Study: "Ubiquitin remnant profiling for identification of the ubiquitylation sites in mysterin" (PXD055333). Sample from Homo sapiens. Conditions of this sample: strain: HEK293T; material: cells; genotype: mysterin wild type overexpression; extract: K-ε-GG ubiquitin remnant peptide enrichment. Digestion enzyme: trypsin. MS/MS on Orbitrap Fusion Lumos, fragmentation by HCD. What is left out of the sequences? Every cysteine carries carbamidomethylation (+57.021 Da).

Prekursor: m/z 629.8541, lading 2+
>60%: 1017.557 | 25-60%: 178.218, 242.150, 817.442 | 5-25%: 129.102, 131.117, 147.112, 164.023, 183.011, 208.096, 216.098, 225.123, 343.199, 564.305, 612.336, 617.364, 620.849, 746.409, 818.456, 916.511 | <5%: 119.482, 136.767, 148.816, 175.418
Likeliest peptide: LQTVAEK[GG]EVK
Confidence: firm
Close rivals: none
Calculated monoisotopic mass: 1257.6929 Da
Share of listed intensity explained: 69%
Cleavages seen: 6 of 9
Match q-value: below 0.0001
Source protein: DNA damage-binding protein 1 (DDB1, Q16531)
Protein positions: 858-867
Measured neutral mass: 1257.694 Da
Fragment assignments:
- y1, 147.112
- y4, 617.364
- y5, 746.409
- y6, 817.442
- y7, 916.511
- y8, 1017.557
- b2, 242.150
- b3, 343.199
- y1-18, 129.102
- y9-18^2, 564.305
- b2-17, 225.123
- precursor-18^2, 620.849